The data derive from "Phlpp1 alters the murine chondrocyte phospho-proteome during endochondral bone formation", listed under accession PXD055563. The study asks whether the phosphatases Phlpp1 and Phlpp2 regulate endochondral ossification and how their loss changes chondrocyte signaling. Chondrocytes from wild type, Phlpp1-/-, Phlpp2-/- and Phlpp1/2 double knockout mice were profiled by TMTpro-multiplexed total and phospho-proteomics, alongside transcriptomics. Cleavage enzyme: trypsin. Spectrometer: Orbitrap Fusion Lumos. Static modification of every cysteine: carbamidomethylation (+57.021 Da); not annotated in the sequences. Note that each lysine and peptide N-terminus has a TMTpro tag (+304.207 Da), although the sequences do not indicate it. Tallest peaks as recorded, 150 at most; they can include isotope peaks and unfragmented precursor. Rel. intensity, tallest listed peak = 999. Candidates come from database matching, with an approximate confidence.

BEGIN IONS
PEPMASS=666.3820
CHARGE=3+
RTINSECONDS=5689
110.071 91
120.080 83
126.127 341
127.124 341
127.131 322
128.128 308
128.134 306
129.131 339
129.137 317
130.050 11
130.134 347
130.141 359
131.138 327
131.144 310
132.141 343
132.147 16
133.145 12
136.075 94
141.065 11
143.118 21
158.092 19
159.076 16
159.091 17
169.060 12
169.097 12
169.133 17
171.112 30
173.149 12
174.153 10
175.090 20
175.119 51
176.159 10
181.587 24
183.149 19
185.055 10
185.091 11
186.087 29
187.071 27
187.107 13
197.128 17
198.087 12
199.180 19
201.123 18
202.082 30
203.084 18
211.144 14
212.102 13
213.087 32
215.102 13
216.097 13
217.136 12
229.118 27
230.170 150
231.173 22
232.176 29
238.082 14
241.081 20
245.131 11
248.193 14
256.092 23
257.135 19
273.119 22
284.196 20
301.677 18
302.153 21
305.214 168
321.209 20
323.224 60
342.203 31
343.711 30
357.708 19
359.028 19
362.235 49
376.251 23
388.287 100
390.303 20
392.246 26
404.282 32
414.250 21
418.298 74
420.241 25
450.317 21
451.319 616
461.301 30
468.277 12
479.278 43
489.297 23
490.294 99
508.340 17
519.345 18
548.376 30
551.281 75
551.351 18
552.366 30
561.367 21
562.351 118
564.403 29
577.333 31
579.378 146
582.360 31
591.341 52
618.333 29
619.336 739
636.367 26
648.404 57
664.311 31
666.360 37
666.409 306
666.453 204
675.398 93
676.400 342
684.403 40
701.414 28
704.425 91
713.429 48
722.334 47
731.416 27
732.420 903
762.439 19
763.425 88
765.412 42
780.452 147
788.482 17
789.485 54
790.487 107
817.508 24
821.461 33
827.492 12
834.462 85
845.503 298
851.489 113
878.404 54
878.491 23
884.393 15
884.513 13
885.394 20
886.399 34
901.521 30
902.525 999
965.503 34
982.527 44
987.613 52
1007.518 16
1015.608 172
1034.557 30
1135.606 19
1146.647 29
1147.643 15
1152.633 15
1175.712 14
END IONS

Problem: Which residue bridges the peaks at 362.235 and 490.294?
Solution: The observed gap, 128.059, agrees with the residue mass of glutamine (Q), 128.059.

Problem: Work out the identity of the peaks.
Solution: 451.319: y1, 579.378: y2, 780.452: y4, 851.489: y5, 982.527: y6, 1152.633: y8, 362.235: b1, 490.294: b2, 619.336: b3, 732.420: b4, 845.503: b5, 902.525: b6, 1015.608: b7, 1146.647: b8, 561.367: y2-18, 562.351: y2-17, 648.404: y3-18, 762.439: y4-18, 763.425: y4-17, 834.462: y5-17, 965.503: y6-17, 1135.606: y8-17, 827.492: b5-18, 884.513: b6-18, 591.341: a3, 704.425: a4, 817.508: a5, 987.613: a7, 143.118: int IG-28, 158.092: int AN-28, 171.112: int IG, 175.090: int MA-28, 186.087: int AN, 198.087: int SQ-18, 202.082: int NS, 203.084: int MA, 216.097: int SQ, 217.136: int LM-28, 245.131: int LM, 273.119: int ANS, 284.196: int LIG, 302.153: int GLM, 305.214: tag ion, 126.127: reporter, 127.124: reporter, 127.131: reporter, 128.128: reporter, 128.134: reporter, 129.131: reporter, 129.137: reporter, 130.134: reporter, 130.141: reporter, 131.138: reporter, 131.144: reporter, 132.141: reporter, 132.147: reporter, 133.145: reporter, 1147.643: b8 M+1

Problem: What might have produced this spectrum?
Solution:
1. GQELIGLMANSQK (near certain, 99%)
Apparently also in the isolation window: TMVEIIADHPAELVR, 3+, precursor 666.71. Ions: 175.119: y1, 636.367: b3, 684.403: y6, 765.412: b4, 821.461: y7, 878.491: b5